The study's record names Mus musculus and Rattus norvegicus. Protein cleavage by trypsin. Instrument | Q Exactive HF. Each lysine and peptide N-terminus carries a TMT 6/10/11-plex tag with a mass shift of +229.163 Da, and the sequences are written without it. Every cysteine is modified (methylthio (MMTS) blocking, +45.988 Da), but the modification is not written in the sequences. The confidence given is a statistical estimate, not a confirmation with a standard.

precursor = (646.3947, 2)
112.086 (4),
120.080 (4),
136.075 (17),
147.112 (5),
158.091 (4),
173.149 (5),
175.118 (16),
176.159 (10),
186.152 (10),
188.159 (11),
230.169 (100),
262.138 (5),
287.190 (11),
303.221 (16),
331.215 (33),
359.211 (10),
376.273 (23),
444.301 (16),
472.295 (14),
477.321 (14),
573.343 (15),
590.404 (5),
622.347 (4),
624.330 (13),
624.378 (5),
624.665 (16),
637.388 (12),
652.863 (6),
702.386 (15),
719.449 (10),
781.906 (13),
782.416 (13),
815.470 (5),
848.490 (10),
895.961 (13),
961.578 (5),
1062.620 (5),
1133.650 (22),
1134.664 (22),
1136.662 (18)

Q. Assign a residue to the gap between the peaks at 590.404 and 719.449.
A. For a gap of 129.045, the match is glutamate (E), with residue mass 129.043.

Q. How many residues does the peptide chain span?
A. Length: 7 residues.

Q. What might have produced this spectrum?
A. TIEELTK (0.99)

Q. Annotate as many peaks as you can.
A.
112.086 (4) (?),
120.080 (4) (?),
136.075 (17) (?),
147.112 (5) (?),
158.091 (4) (?),
173.149 (5) (?),
175.118 (16) (?),
176.159 (10) (?),
186.152 (10) (?),
188.159 (11) (?),
230.169 (100) (intact tag),
262.138 (5) (?),
287.190 (11) (?),
303.221 (16) (a1),
331.215 (33) (b1),
359.211 (10) (?),
376.273 (23) (y1),
444.301 (16) (b2),
472.295 (14) (?),
477.321 (14) (y2),
573.343 (15) (b3),
590.404 (5) (y3),
622.347 (4) (?),
624.330 (13) (?),
624.378 (5) (?),
624.665 (16) (?),
637.388 (12) (precursor-H2O 2+),
652.863 (6) (?),
702.386 (15) (b4),
719.449 (10) (y4),
781.906 (13) (?),
782.416 (13) (?),
815.470 (5) (b5),
848.490 (10) (y5),
895.961 (13) (?),
961.578 (5) (y6),
1062.620 (5) (?),
1133.650 (22) (?),
1134.664 (22) (?),
1136.662 (18) (?)

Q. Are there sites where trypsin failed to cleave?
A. Missed sites: 0.